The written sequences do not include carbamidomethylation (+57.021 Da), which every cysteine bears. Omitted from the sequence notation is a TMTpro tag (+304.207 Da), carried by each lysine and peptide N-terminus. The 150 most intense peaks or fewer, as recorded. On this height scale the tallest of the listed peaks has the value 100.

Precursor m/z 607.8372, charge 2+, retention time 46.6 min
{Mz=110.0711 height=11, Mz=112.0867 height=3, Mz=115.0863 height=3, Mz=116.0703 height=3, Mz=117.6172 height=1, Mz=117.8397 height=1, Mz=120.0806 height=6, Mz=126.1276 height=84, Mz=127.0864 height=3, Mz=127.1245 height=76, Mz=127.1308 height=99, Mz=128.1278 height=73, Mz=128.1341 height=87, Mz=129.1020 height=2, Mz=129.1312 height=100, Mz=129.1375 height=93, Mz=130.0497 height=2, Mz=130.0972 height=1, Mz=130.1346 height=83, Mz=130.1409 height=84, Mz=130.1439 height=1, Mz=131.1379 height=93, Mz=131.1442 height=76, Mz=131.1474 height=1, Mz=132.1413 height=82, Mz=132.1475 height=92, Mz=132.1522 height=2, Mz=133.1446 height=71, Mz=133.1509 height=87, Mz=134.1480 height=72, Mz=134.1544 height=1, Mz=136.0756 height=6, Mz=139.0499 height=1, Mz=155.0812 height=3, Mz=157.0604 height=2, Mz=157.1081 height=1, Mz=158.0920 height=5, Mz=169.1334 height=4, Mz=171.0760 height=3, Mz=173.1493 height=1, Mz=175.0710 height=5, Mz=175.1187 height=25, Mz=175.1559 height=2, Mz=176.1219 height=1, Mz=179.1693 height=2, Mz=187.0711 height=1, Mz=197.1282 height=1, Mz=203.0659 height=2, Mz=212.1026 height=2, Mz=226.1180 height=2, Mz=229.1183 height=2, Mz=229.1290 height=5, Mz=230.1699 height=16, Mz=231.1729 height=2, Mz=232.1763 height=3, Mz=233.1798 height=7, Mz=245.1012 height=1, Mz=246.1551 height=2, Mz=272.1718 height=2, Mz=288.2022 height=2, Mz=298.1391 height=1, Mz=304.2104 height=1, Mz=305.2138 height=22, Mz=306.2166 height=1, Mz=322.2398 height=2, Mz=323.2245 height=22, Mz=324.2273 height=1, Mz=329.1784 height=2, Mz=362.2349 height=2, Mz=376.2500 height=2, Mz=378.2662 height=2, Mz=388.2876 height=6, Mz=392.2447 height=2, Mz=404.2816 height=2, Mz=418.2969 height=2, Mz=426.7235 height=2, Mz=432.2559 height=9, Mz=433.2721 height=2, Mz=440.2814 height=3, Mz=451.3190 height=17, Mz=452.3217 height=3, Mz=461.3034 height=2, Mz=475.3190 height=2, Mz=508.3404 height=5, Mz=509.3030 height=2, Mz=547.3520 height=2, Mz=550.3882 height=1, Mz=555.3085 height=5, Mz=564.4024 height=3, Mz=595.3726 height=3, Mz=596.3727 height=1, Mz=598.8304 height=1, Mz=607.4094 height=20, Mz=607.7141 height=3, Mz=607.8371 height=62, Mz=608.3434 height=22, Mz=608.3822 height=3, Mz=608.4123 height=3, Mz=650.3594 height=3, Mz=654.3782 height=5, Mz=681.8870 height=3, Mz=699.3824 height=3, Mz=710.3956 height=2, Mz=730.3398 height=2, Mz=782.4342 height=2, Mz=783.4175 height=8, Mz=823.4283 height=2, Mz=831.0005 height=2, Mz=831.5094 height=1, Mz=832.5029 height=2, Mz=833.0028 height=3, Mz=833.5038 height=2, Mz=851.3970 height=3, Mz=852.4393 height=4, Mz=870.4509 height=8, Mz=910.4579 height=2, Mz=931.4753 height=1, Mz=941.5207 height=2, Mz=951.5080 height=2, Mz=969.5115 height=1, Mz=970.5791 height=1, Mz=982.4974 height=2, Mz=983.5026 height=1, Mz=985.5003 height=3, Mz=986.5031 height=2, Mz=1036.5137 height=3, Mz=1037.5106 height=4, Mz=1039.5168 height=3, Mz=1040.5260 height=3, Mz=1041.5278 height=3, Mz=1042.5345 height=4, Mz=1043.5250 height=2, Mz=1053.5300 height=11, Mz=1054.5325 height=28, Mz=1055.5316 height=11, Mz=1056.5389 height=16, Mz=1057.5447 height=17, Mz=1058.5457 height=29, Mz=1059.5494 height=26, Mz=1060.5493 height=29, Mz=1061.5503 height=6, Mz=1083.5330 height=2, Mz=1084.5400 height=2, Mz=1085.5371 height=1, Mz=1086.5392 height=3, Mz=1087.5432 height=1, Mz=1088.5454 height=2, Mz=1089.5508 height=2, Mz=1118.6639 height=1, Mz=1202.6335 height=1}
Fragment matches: 129.1312 is tag reporter; 127.1308 is tag reporter; 131.1379 is tag reporter; 129.1375 is tag reporter; 132.1475 is tag reporter; 128.1341 is tag reporter; 133.1509 is tag reporter; 130.1409 is tag reporter; 126.1276 is tag reporter; 130.1346 is tag reporter; 132.1413 is tag reporter; 131.1442 is tag reporter; 127.1245 is tag reporter; 128.1278 is tag reporter; 134.1480 is tag reporter; 133.1446 is tag reporter; 607.8371 is precursor++; 175.1187 is y_1; 608.3434 is precursor++ iso1; 305.2138 is tag ion; 432.2559 is y_4; 870.4509 is b_5; 783.4175 is b_4; 136.0756 is immonium Y; 555.3085 is b_2; 654.3782 is b_3; 229.1290 is y_2-NH3; 158.0920 is y_1-NH3; 852.4393 is b_5-H2O; 112.0867 is immonium R-NH3; 951.5080 is b_6-H2O; 823.4283 is y_7; 392.2447 is b_1; 246.1551 is y_2; 941.5207 is a_6; 132.1522 is tag reporter; 130.1439 is tag reporter; 134.1544 is tag reporter; 598.8304 is precursor-H2O++; 131.1474 is tag reporter; 176.1219 is y_1 iso1; 306.2166 is tag ion iso1; 969.5115 is b_6; 157.1081 is y_1-H2O
Proposed sequence: SYVESVAR
Assignment confidence: confident
PTMs: only the fixed ones
Elemental formula: C47[13C]7H88N12[15N]2O17
Calculated monoisotopic mass: 1213.6627 Da
Intensity explained: 77%
Cleavages seen: 7 of 7
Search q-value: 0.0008
Observed mass: 1213.660 Da

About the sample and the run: Sample species: Homo sapiens. Proteolysis: trypsin. Mass spectrometer: Orbitrap Exploris 480. Fragmentation method: HCD.